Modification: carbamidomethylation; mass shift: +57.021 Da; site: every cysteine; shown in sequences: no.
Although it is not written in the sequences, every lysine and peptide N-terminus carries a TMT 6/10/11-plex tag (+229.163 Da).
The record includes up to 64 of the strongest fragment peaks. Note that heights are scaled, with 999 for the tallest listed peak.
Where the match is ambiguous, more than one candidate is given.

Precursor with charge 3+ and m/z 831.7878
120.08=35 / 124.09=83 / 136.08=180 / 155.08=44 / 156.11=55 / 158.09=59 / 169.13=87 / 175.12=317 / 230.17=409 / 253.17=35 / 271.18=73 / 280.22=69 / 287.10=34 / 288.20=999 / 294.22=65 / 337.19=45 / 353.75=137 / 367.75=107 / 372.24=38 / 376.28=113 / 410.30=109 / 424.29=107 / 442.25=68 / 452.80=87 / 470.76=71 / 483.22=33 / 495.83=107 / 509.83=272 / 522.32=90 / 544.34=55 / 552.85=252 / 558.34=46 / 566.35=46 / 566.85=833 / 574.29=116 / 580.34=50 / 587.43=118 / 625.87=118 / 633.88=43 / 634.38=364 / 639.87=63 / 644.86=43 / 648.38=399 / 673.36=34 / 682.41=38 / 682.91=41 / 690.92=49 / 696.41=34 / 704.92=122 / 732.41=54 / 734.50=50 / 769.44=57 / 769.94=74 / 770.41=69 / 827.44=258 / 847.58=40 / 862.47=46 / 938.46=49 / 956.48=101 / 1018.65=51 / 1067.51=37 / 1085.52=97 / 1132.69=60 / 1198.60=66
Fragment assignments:
y1: 175.12
y2: 288.20
y5: 574.29
y6: 673.36
y6^2+: 337.19
y7: 770.41
y8: 827.44
y9: 956.48
y10: 1085.52
y11: 1198.60
b1: 587.43
b1^2+: 294.22
b2: 734.50
b2^2+: 367.75
b3: 847.58
b3^2+: 424.29
b4^2+: 452.80
b5: 1018.65
b5^2+: 509.83
b6: 1132.69
b6^2+: 566.85
b7^2+: 648.38
b8^2+: 704.92
b9^2+: 769.44
b11^2+: 862.47
y1-17: 158.09
y2-17: 271.18
y9-18: 938.46
y10-18: 1067.51
b6-17^2+: 558.34
b7-17^2+: 639.87
b8-17^2+: 696.41
internal GP: 155.08
internal GND: 287.10
internal PVGND: 483.22
immonium F: 120.08
immonium Y: 136.08
intact tag: 230.17
b9^2+ 13C: 769.94
Top hit: KFLGNNYLEEGPVGNDIR
P(correct): 99%
Modified residues: only the fixed ones
Chemical formula: C106[13C]8H179N27[15N]2O33
Calculated mass: 2492.3429 Da
Intensity explained: 72%
Backbone bonds with an ion: 15 of 17
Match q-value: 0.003
From protein: AMP deaminase 1 (Ampd1, Q3V1D3)
Protein positions: 697-714
Protein's organism: Mus musculus
Precursor neutral mass: 2492.342 Da
Termini: one end was not made by the enzyme
Order not fixed by the main ion series: G14-D16

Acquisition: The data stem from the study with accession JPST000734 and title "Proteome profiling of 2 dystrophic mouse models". This sample is of Mus musculus origin. Digested with trypsin. Instrument and fragmentation method: Q Exactive, HCD.